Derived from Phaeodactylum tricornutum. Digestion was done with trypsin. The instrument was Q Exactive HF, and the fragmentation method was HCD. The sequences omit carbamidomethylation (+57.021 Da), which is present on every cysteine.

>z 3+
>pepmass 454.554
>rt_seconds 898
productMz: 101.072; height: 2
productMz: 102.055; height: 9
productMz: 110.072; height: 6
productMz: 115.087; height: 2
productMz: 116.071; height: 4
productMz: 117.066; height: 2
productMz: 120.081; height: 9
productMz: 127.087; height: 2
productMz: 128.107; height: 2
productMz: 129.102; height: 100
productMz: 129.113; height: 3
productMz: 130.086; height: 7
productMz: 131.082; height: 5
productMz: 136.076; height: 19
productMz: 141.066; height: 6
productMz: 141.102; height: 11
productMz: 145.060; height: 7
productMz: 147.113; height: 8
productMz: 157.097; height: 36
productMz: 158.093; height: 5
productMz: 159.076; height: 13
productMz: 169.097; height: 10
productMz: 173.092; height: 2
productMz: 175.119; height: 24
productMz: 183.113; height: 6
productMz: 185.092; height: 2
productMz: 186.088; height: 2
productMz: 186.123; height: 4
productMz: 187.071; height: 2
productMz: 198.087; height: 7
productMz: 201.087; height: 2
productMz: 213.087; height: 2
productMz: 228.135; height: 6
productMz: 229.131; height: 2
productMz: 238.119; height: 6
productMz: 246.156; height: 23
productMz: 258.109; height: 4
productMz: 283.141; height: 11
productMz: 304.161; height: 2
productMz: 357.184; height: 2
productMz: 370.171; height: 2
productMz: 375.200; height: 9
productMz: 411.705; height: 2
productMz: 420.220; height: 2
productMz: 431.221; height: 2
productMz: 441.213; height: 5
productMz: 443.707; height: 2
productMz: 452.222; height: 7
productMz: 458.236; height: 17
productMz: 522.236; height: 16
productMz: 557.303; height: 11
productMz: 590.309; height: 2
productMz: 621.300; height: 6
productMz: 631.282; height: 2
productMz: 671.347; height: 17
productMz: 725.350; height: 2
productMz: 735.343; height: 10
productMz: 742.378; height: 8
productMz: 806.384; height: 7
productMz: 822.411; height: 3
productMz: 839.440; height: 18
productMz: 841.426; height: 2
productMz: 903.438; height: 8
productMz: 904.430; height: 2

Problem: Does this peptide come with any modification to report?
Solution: Yes, modified as follows: oxidation on M11.

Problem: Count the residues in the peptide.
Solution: 14 amino acid residues.

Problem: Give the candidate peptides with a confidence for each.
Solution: GVASGSPANVM(+15.99)EAR (0.99)

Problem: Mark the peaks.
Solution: E immonium at 102.055; internal SG-CO at 117.066; a(2) at 129.102; R immonium at 129.113; internal AS-CO at 131.082; internal AS-H2O at 141.066; internal PA-CO at 141.102; internal SG at 145.060; b(2) at 157.097; y(1)-NH3 at 158.093; internal AS at 159.076; internal PA at 169.097; internal EA-CO at 173.092; y(1) at 175.119; internal SP at 185.092; internal AN at 186.088; internal EA at 201.087; b(3) at 228.135; y(2)-NH3 at 229.131; y(2) at 246.156; internal PAN at 283.141; internal SPAN at 370.171; y(3) at 375.200; y(8)-CH4SO++ at 420.220; b(6)-H2O at 441.213; y(8)-NH3++ at 443.707; y(8)++ at 452.222; y(4)-CH4SO at 458.236; y(4) at 522.236; y(5)-CH4SO at 557.303; y(5) at 621.300; y(6)-CH4SO at 671.347; y(6) at 735.343; y(7) at 806.384; b(10)-H2O at 822.411; y(8)-CH4SO at 839.440; y(8) at 903.438

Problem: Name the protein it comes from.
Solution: Uncharacterized protein (PHATRDRAFT_50214, B7GDC2), residues 80 to 93; number of other genes with the same peptide: 1.

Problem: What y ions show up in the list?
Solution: y1, y2, y3, y4, y5, y6, y7 and y8.